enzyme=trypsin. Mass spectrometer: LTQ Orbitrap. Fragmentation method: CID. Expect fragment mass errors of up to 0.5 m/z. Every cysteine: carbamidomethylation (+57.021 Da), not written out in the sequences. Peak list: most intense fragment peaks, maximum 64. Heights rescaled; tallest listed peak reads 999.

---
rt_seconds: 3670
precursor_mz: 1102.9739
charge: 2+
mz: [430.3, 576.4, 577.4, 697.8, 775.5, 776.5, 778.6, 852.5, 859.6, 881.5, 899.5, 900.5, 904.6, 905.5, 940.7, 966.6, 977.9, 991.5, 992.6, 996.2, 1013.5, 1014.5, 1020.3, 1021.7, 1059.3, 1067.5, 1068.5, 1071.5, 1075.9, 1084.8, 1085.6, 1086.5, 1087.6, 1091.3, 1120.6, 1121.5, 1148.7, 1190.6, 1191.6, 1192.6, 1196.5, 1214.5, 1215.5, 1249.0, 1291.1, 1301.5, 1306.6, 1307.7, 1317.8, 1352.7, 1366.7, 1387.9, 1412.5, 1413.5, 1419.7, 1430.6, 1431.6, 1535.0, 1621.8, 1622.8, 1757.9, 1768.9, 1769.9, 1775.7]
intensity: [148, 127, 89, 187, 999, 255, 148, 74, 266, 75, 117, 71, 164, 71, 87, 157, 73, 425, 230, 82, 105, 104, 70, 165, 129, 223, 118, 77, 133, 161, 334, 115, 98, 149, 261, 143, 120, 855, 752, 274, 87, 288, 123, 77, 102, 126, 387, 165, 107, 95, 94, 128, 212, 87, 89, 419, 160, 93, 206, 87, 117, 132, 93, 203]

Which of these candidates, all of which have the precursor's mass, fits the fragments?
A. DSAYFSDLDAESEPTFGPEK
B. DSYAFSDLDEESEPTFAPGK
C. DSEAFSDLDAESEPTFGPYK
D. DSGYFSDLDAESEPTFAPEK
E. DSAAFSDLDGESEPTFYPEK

A fits best. In terms of matched b and y ions, the counts are 20 for A, 8 for B, 1 for C, 1 for D and 2 for E.

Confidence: 99%
Labelled peaks: 430.3 y4, 577.4 y5, 775.5 y7, 776.5 y7 isotope, 881.5 b8-H2O, 899.5 b8, 900.5 b8 isotope, 904.6 y8, 905.5 y8 isotope, 966.6 y17(2+), 991.5 y9, 992.6 y9 isotope, 1014.5 b9, 1067.5 b10-H2O, 1068.5 b10-H2O isotope, 1085.6 b10, 1086.5 b10 isotope, 1120.6 y10, 1121.5 y10 isotope, 1191.6 y11, 1192.6 y11 isotope, 1196.5 b11-H2O, 1214.5 b11, 1215.5 b11 isotope, 1301.5 b12, 1306.6 y12, 1307.7 y12 isotope, 1412.5 b13-H2O, 1413.5 b13-H2O isotope, 1419.7 y13, 1430.6 b13, 1431.6 b13 isotope, 1621.8 y15, 1622.8 y15 isotope, 1757.9 b16-H2O, 1768.9 y16, 1769.9 y16 isotope, 1775.7 b16